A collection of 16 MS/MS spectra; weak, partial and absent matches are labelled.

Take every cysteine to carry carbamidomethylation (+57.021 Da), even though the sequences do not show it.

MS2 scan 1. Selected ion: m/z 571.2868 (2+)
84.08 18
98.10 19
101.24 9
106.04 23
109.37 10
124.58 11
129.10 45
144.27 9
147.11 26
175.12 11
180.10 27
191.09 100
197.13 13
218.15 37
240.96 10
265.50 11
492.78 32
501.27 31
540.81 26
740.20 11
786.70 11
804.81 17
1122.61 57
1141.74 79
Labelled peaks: nothing assigned
Potential peptides: no confident match

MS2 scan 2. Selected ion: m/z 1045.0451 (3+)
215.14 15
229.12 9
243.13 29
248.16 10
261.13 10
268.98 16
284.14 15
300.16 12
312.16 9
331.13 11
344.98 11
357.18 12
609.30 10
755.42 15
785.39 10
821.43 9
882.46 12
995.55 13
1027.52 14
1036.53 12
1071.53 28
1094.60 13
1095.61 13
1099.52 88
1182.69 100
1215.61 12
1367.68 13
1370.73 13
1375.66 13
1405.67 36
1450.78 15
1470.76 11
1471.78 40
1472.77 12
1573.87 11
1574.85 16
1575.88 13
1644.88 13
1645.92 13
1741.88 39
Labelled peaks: nothing assigned
Potential peptides: unassigned

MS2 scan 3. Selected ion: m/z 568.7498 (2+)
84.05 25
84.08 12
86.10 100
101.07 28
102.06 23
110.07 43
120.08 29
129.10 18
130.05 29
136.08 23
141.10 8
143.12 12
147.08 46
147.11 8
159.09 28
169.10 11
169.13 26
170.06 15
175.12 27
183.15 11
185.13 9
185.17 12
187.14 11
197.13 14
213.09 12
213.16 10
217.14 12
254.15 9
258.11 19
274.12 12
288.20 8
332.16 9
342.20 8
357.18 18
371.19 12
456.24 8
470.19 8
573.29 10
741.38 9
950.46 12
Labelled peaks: nothing assigned
Potential peptides: no peptide assigned

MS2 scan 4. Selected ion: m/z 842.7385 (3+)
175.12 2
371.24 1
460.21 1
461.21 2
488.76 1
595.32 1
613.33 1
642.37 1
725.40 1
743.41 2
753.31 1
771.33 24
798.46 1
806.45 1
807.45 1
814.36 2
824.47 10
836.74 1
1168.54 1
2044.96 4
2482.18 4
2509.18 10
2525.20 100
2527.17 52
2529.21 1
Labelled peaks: nothing assigned
Potential peptides: no peptide assigned

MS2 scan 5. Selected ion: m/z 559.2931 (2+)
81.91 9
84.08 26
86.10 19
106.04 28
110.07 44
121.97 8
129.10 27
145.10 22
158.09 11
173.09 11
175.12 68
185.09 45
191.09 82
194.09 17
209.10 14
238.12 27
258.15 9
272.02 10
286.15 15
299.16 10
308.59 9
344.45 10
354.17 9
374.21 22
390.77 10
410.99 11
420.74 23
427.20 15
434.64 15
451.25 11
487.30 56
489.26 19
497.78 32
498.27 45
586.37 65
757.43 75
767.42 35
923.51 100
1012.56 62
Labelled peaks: nothing assigned
Potential peptides: no confident match

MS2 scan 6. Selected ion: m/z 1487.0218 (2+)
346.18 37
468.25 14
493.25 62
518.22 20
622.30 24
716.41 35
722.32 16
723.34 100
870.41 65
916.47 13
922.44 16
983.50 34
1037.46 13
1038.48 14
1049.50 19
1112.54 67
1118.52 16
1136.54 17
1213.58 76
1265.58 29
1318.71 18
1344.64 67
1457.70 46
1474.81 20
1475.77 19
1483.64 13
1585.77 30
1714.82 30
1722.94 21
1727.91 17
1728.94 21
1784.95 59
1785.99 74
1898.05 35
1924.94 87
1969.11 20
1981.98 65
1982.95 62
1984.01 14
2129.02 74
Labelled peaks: nothing assigned
Potential peptides: none found

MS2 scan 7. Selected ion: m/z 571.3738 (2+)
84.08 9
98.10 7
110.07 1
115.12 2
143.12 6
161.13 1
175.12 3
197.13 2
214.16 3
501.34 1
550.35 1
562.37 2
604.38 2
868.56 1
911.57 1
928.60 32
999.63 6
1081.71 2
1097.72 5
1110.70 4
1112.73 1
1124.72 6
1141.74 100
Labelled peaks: nothing assigned
Potential peptides: unidentified

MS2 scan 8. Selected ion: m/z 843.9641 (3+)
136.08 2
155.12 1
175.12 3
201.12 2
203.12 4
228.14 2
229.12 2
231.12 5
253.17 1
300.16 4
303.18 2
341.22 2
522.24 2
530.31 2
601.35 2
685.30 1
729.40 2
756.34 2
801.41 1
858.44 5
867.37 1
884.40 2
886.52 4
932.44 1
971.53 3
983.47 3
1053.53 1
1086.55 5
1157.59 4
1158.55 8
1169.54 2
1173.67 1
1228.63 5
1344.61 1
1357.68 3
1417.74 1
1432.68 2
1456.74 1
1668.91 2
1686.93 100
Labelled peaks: nothing assigned
Potential peptides: not identified

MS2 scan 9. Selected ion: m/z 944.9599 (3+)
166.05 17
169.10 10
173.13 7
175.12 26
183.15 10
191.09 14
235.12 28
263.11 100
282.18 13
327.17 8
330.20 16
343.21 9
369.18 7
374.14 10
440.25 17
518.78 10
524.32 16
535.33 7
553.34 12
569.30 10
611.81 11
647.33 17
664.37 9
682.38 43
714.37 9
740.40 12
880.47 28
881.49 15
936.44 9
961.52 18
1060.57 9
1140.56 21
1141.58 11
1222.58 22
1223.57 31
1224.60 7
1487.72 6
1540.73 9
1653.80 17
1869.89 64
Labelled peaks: nothing assigned
Potential peptides: unknown

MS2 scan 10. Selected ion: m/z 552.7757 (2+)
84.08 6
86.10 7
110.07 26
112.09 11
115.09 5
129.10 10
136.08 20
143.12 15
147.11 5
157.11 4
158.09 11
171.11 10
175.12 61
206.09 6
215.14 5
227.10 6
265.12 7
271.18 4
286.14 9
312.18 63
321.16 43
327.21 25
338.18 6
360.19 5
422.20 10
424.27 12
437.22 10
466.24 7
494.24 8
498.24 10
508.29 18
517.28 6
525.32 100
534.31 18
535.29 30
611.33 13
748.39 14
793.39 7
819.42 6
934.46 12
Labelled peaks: y1 at 175.12; y2 at 312.18; y4 at 498.24; y5 at 611.33; y6 at 748.39; y7 at 819.42; y8 at 934.46; b2 at 171.11; b3 at 286.14; b5 at 494.24; b8 at 793.39; y1-H2O at 157.11; y1-NH3 at 158.09; a2 at 143.12; a5 at 466.24; internal DAHL at 437.22; imm. L/I at 86.10; imm. H at 110.07; imm. R-NH3 at 112.09
Potential peptides:
* AVDAHLADHR | 90%
Explained intensity: 47% | Residues the ladder does not order: A1-V2, A7-D8

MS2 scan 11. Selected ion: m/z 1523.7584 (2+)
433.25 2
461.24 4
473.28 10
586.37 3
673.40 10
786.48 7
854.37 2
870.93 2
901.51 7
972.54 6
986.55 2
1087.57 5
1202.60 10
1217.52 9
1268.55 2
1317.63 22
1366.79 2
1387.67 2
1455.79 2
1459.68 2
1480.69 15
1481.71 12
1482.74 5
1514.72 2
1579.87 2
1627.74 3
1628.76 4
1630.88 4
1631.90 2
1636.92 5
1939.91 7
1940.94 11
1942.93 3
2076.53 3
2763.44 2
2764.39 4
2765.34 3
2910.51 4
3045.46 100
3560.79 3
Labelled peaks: nothing assigned
Potential peptides: unassigned

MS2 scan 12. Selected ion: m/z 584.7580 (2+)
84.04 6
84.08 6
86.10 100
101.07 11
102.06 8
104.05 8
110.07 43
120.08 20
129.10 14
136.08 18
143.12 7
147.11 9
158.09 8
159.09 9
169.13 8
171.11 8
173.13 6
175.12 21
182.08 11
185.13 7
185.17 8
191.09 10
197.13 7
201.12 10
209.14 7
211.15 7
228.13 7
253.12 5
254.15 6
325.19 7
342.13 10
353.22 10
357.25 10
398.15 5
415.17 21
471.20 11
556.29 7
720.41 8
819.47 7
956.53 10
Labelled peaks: nothing assigned
Potential peptides: no reliable match

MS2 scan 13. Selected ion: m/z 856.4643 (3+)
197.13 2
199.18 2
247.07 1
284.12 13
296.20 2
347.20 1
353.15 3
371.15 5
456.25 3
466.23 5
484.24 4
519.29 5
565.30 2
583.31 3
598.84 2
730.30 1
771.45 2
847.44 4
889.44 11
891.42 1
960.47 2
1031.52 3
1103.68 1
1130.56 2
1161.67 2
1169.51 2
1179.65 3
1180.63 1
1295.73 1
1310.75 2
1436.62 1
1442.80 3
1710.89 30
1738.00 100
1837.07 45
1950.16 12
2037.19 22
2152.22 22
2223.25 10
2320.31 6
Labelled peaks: nothing assigned
Potential peptides: unidentified

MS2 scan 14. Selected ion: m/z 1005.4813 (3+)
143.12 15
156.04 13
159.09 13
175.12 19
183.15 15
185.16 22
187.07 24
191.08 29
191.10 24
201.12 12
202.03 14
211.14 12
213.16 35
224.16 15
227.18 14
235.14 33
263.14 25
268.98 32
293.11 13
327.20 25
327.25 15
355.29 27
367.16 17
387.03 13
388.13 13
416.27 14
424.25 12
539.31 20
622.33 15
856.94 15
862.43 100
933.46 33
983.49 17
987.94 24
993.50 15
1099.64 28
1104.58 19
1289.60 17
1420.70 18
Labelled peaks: nothing assigned
Potential peptides: none found

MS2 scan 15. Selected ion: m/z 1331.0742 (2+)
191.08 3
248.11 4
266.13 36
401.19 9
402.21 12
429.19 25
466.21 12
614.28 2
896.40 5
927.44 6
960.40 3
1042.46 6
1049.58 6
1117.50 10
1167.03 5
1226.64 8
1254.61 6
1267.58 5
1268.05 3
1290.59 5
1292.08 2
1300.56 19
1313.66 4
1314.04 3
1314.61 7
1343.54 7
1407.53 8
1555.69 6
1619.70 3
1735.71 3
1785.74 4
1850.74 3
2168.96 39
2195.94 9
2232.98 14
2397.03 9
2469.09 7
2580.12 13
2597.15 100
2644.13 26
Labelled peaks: y4 at 466.21; y9 at 960.40; y13 at 1407.53; y15 at 1619.70; y21 at 2232.98; b3 at 266.13; b4 at 429.19; b9 at 927.44; b10 at 1042.46; b12 at 1254.61; b21 at 2195.94; y4-CH4SO at 402.21; y9-CH4SO at 896.40; y13-CH4SO at 1343.54; y21-CH4SO at 2168.96; y23-CH4SO at 2469.09; b3-H2O at 248.11; b15-NH3 at 1555.69; a4 at 401.19
Potential peptides:
* GAHYPASKDDLVSCAEGNHADSGM[+15.9949]R | 90%
Explained intensity: 48% | Taxon: Streptomyces rimosus | Residues the ladder does not order: G1-H3, P5-D9, L11-V12, S13-E16, G17-D21, S22-R25

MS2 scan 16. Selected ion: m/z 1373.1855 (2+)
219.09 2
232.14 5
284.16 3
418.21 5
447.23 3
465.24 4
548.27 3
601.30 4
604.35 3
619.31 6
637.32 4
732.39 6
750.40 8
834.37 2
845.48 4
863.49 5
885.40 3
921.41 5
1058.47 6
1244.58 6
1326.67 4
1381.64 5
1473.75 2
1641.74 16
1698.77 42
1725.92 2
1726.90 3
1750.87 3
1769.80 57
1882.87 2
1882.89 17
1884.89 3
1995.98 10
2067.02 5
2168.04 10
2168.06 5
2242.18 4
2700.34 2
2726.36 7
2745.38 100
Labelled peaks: y2 at 232.14; y4 at 418.21; y7 at 834.37; y8 at 921.41; y9 at 1058.47; y11 at 1244.58; y12 at 1381.64; y14 at 1641.74; y15 at 1698.77; y16 at 1769.80; y16++ at 885.40; y17 at 1882.87; y18 at 1995.98; y19 at 2067.02; y20 at 2168.06; b4 at 465.24; b7 at 750.40; b8 at 863.49; b3-H2O at 284.16; b4-H2O at 447.23; b7-H2O at 732.39; b8-H2O at 845.48; parent at 2745.38
Potential peptides:
* ISTYITALIAGPYHSVHSTWEGEGR | 99%
Explained intensity: 79% | Taxon: Streptomyces rimosus | Residues the ladder does not order: I1-Y4, P12-Y13, S15-V16, T19-E21, G22-E23, G24-R25

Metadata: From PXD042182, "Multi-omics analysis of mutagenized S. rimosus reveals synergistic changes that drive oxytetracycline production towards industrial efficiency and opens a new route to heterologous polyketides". Source species: Streptomyces rimosus subsp. rimosus. Proteolytic enzyme: trypsin. Spectra from Q Exactive HF. The software merged each recognised isotope cluster into one peak at charge 1.